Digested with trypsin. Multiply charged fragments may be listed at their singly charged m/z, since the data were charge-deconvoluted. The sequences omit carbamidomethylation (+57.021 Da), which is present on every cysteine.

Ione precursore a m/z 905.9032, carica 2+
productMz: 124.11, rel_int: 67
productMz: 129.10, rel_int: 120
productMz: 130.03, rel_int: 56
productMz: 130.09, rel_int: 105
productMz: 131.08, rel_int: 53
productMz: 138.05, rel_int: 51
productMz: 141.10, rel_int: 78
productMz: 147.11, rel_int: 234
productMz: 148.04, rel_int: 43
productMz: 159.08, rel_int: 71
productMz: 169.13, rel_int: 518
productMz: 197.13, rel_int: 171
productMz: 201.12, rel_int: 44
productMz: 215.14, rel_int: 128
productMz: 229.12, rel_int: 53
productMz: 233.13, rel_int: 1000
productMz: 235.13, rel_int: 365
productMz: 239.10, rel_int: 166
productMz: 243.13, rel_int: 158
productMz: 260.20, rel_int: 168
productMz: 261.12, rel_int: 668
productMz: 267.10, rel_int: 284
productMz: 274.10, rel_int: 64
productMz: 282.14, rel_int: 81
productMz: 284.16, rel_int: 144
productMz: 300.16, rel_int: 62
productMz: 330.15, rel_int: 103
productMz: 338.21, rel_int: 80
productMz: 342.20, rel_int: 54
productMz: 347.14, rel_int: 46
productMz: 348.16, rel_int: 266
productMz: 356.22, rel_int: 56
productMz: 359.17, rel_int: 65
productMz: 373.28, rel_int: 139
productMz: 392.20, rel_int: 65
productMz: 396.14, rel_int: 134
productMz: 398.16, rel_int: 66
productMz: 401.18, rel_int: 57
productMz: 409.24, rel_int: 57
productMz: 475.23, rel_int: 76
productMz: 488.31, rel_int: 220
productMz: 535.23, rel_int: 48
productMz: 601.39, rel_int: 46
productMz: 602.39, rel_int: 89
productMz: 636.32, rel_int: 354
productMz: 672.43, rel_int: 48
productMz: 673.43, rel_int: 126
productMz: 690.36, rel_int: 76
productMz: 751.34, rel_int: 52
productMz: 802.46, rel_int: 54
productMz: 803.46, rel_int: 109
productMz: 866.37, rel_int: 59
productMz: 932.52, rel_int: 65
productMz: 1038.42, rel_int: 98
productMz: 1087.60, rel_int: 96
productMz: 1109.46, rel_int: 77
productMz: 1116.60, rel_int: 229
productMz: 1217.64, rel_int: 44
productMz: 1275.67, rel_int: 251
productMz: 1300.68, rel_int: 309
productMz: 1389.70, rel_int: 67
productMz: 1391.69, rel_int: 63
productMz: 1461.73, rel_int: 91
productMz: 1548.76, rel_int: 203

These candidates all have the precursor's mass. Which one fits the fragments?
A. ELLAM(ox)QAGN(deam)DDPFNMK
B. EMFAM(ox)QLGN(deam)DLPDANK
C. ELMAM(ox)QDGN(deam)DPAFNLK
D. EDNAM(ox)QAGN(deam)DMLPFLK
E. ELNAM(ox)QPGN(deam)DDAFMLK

Option A: ELLAM(ox)QAGN(deam)DDPFNMK. Count of matched b and y ions: 9 for A, 1 for B, 3 for C, 2 for D and 3 for E.

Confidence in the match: firm, 98%
Fragment ions:
y1-H2O	129.10
y1-NH3	130.09
y1	147.11
a2	215.14
b2	243.13
y2-NH3	261.12
b3-H2O	338.21
int AM(ox)Q	347.14
b3	356.22
int PFN	359.17
y3	392.20
b4-H2O	409.24
y5	636.32
y6	751.34
y7	866.37
y9	1038.42
y10	1109.46